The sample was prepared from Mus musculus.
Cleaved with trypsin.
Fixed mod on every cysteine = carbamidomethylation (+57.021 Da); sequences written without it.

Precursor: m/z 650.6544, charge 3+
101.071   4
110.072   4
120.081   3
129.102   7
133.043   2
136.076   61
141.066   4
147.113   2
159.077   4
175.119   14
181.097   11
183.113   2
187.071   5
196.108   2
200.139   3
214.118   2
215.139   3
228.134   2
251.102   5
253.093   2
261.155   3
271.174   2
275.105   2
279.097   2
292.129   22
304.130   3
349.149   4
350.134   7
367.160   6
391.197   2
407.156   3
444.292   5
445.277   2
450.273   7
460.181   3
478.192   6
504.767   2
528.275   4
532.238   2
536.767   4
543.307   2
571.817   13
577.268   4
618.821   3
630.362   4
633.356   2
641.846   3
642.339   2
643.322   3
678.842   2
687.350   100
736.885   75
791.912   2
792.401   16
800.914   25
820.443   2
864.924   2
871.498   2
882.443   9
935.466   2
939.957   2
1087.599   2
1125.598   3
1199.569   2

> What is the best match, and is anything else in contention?
ADYQVACGGELRGEGVIR
Match probability: 99%
Runners-up: n/a

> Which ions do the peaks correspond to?
y1 +R (175.12), y4 +GVI (444.29), y6 +GE (630.36), y8++ +LR (450.27), y10++ +GE (543.31), y11++ +G (571.82), y13++ +AC (687.35), y14++ +V (736.89), y15++ +Q (800.91), y16++ +Y (882.44), y17++ +D (939.96), b2 +AD (187.07), b3 +Y (350.13), b4 +Q (478.19), y2-NH3 (271.17), y11-NH3 (1125.60), y12-NH3++ (643.32), y13-NH3++ (678.84), y15-H2O++ (791.91), y15-NH3++ (792.40), b4-H2O (460.18), a2 (159.08), QV-CO internal (200.14), QV internal (228.13), DY-CO internal (251.10), DY internal (279.10), YQ internal (292.13), YQV internal (391.20), DYQ internal (407.16), imm(Q) (101.07), imm(C(cam)) (133.04), imm(Y) (136.08)

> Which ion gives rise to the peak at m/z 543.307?
The peak at m/z 543.307 is y10++: the last 10 residues (GELRGEGVIR), charge 2+.

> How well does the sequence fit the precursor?
Referenced to the computed m/z of 650.6548, the error is -0.6 ppm.

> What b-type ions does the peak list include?
b2, b3 and b4.

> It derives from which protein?
Cubilin (Cubn, Q9JLB4), residues 811 to 828.